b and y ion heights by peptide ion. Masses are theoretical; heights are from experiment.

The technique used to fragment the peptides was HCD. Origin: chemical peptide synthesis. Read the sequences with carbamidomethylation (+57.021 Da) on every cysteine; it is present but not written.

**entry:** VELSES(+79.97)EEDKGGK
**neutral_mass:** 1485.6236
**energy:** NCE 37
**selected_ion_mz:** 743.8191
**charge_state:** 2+
mz	Height	annotation
147.113	60	y1+
204.134	80	y2+
229.118	1000	b2+
261.156	270	y3+
342.202	70	b3+
389.251	340	y4+
429.234	30	b4+
504.278	160	y5+
573.222	20	y10++
629.764	30	y11++
633.320	120	y6+
762.363	130	y7+
929.361	40	y8+
1145.436	60	y10+
1258.520	20	y11+

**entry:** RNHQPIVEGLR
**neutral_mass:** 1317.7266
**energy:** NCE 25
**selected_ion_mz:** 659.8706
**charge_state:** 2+
mz	Height	annotation
175.119	583	y1+
271.151	83	b2+
345.224	1000	y3+
516.273	167	b9++
536.269	167	b4+
581.820	167	y10++
783.472	250	y7+
974.517	750	b8+
1048.590	167	y9+
1144.622	333	b10+
1162.633	417	y10+

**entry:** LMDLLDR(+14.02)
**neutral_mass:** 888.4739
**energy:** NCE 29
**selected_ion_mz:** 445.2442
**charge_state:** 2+
mz	Height	annotation
189.135	150	y1+
245.132	70	b2+
304.162	50	y2+
360.159	100	b3+
417.246	120	y3+
530.330	230	y4+
645.357	1000	y5+
776.397	330	y6+

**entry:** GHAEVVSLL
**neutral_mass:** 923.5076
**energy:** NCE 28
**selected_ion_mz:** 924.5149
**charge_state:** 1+
mz	Height	annotation
195.088	160	b2+
266.125	220	b3+
395.167	640	b4+
494.236	910	b5+
593.304	1000	b6+
680.336	410	b7+
793.420	470	b8+

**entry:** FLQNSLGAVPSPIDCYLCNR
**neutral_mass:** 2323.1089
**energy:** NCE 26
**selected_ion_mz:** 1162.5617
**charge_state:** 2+
mz	Height	annotation
175.119	30	y1+
289.162	20	y2+
389.218	40	b3+
449.193	40	y3+
503.261	30	b4+
562.277	30	y4+
590.293	40	b5+
697.813	10	y11++
703.377	40	b6+
725.340	20	y5+
760.399	20	b7+
831.436	80	b8+
930.504	130	b9+
1000.398	40	y7+
1114.589	50	b11+
1210.534	70	y9+
1297.566	30	y10+
1394.619	1000	y11+
1493.688	130	y12+
1564.725	40	y13+
1621.746	130	y14+
1734.830	20	y15+
1821.862	10	y16+
1935.905	10	y17+

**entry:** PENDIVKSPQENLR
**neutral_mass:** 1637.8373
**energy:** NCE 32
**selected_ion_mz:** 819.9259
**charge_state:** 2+
mz	Height	annotation
175.119	89	y1+
227.103	111	b2+
341.146	156	b3+
402.246	89	y3+
442.230	44	b8++
456.173	778	b4+
531.289	22	y4+
569.257	400	b5+
649.857	44	y11++
668.325	200	b6+
706.878	244	y12++
756.400	622	y6+
771.400	111	y13++
796.420	89	b7+
843.432	1000	y7+
883.452	111	b8+
971.527	889	y8+
1070.595	755	y9+
1108.563	22	b10+
1183.679	178	y10+
1298.706	67	y11+
1412.749	44	y12+